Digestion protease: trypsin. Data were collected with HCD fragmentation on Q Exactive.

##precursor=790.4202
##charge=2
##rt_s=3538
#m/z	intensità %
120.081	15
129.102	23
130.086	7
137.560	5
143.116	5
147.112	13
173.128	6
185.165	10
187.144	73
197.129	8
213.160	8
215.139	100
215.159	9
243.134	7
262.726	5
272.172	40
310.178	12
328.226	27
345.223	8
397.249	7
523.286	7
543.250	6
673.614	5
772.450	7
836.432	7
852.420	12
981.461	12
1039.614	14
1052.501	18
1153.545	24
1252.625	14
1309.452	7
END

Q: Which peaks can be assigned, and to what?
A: {"147.112": "y1", "310.178": "y2", "523.286": "y4", "852.420": "y7", "981.461": "y8", "1052.501": "y9", "1153.545": "y10", "1252.625": "y11", "215.139": "b2", "328.226": "b3", "129.102": "y1-H2O", "130.086": "y1-NH3", "197.129": "b2-H2O", "187.144": "a2", "185.165": "int(IV-CO)", "213.160": "int(IV)"}

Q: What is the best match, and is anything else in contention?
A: TLIVTAESNQNVYK
Probability correct: 0.99
Runners-up: none close

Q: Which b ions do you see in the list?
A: b2 and b3.

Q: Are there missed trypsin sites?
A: The peptide contains none.

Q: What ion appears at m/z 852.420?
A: The peak at m/z 852.420 is the ion y7, which here means the last 7 residues (SNQNVYK), charge 1+.

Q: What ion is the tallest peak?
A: The ion at m/z 215.139 is b2, corresponding to the first 2 residues (TL), charge 1+.